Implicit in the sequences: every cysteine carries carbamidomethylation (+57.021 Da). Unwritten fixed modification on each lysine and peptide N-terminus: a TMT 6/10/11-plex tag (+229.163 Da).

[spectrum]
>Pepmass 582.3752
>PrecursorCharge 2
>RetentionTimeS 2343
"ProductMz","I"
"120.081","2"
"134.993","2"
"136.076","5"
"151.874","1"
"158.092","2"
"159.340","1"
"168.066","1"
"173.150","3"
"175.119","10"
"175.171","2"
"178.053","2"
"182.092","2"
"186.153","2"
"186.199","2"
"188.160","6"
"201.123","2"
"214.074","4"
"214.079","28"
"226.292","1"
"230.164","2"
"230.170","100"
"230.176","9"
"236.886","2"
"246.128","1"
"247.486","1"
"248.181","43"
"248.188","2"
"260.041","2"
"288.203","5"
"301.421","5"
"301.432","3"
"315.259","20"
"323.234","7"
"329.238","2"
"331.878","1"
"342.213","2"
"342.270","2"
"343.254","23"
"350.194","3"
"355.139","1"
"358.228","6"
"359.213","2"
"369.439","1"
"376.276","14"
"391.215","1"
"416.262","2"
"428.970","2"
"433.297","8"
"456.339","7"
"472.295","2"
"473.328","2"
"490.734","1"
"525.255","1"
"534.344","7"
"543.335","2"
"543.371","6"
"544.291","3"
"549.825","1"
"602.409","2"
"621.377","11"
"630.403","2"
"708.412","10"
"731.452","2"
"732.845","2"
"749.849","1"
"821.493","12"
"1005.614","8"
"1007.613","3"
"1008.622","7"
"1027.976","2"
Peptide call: ILSSTGK (99%)
Modifications: only the fixed ones
Chemical formula: C46[13C]8H96N10[15N]2O15
Bonds covered: 6 of 6
Taxon: Mus musculus
Annotated peaks: 376.28 = y1, 433.30 = y2, 534.34 = y3, 621.38 = y4, 708.41 = y5, 821.49 = y6, 343.25 = b1, 456.34 = b2, 543.37 = b3, 630.40 = b4, 731.45 = b5, 315.26 = a1, 602.41 = a4, 230.17 = tag ion

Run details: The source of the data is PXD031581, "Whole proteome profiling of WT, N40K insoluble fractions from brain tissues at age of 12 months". Source organism: Mus musculus. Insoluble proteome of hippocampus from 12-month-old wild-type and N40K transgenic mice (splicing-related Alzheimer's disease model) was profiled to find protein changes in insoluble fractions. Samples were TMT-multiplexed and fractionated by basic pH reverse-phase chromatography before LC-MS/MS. Sample details: run type: fraction series; material: hippocampus; time: 12 months of age; extract: RIPA-insoluble fraction (8 M urea, 2% SDS); tmt mix: wild type and N40K transgenic; fraction: 28. Protein digestion was performed with trypsin. How were the spectra acquired? On Q Exactive HF, using HCD.